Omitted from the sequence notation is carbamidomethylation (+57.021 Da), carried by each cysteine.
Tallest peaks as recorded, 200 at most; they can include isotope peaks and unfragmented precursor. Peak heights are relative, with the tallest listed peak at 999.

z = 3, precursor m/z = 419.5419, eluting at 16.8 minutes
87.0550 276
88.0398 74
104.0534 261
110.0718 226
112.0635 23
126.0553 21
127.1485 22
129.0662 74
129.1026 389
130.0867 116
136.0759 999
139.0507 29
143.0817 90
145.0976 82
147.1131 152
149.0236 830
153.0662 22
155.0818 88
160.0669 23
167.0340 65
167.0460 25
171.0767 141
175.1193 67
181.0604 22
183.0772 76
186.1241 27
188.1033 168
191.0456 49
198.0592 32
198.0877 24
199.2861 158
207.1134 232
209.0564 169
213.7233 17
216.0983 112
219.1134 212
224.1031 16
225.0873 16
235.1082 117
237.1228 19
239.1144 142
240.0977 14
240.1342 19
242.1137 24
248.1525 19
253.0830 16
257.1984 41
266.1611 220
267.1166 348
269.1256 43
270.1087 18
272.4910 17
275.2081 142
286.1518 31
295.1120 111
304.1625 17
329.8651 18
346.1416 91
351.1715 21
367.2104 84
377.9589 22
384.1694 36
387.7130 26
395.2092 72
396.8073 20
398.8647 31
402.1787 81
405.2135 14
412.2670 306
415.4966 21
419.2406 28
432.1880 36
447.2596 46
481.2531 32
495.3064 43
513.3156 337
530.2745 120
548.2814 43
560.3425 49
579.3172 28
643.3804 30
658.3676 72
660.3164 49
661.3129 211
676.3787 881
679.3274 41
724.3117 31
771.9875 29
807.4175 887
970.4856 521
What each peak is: {"147.11": "y1 +K", "275.21": "y2 +K", "412.27": "y3 +H", "513.32": "y4 +T", "676.38": "y5 +Y", "807.42": "y6 +M", "970.49": "y7 +Y", "216.10": "b2 +NT", "129.10": "y1-H2O", "130.09": "y1-NH3", "257.20": "y2-H2O", "495.31": "y4-H2O", "658.37": "y5-H2O", "395.21": "y6-H2O^2", "198.09": "b2-H2O", "269.13": "b3-H2O", "270.11": "b3-NH3", "432.19": "b4-H2O", "87.06": "a1", "188.10": "a2", "207.11": "internal AY-CO", "235.11": "internal AY", "239.11": "internal TH", "266.16": "internal HK", "267.12": "internal YM-CO", "295.11": "internal YM", "367.21": "internal THK", "384.17": "internal YTH-H2O", "402.18": "internal YTH", "530.27": "internal YTHK", "104.05": "imm. M", "110.07": "imm. H", "136.08": "imm. Y"}
Assignment: NTAYMYTHKK - 0.99
Modifications: none | From protein: Oxidoreductase, short chain dehydrogenase/reductase family protein (FUT82_04375, A0A0B7GW07) | Precursor neutral mass: 1255.604 Da | Order not fixed by the main ion series: N1-T2

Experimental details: Protease for the digest: trypsin. Tandem mass spectra were obtained on Q Exactive.